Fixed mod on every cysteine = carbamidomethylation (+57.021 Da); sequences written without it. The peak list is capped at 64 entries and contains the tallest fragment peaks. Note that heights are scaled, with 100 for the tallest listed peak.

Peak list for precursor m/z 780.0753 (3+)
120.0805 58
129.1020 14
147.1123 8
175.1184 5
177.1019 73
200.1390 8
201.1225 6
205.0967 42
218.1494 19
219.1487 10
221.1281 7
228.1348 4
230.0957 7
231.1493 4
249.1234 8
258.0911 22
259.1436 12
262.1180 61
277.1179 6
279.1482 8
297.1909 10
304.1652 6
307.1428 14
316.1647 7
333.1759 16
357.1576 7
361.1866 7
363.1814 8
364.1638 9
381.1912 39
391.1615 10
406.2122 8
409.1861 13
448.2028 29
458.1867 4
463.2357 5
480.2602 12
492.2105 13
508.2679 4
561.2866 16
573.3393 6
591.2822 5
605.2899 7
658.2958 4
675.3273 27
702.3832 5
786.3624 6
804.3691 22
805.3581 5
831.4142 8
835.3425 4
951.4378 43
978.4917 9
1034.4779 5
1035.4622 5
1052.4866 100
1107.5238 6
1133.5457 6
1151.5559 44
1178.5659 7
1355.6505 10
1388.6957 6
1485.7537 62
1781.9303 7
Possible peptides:
1) LSPCVPAKPPLAEFEEGLLDR (confidence 99%)
Chemical formula: C105H168N26O32S
Bond coverage: 11 of 20
Residues whose order the peaks leave open: L1-S2, P3-V5, P6-K8, P10-L11, G17-D20
Peak annotations:
120.0805 58 immonium F
129.1020 14 n/a
147.1123 8 n/a
175.1184 5 y1
177.1019 73 n/a
200.1390 8 n/a
201.1225 6 b2
205.0967 42 n/a
218.1494 19 n/a
219.1487 10 n/a
221.1281 7 n/a
228.1348 4 n/a
230.0957 7 n/a
231.1493 4 n/a
249.1234 8 n/a
258.0911 22 n/a
259.1436 12 n/a
262.1180 61 n/a
277.1179 6 n/a
279.1482 8 n/a
297.1909 10 n/a
304.1652 6 n/a
307.1428 14 n/a
316.1647 7 n/a
333.1759 16 n/a
357.1576 7 n/a
361.1866 7 n/a
363.1814 8 n/a
364.1638 9 n/a
381.1912 39 n/a
391.1615 10 n/a
406.2122 8 n/a
409.1861 13 n/a
448.2028 29 n/a
458.1867 4 n/a
463.2357 5 n/a
480.2602 12 n/a
492.2105 13 n/a
508.2679 4 n/a
561.2866 16 n/a
573.3393 6 y5
591.2822 5 n/a
605.2899 7 n/a
658.2958 4 n/a
675.3273 27 n/a
702.3832 5 y6
786.3624 6 n/a
804.3691 22 n/a
805.3581 5 n/a
831.4142 8 y7
835.3425 4 n/a
951.4378 43 n/a
978.4917 9 y8
1034.4779 5 n/a
1035.4622 5 n/a
1052.4866 100 n/a
1107.5238 6 y9
1133.5457 6 n/a
1151.5559 44 n/a
1178.5659 7 y10
1355.6505 10 n/a
1388.6957 6 y12
1485.7537 62 y13
1781.9303 7 y16

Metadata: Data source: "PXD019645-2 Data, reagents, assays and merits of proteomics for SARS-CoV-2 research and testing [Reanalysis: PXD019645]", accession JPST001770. Proteolytic enzyme: trypsin. The data come from Orbitrap Fusion Lumos.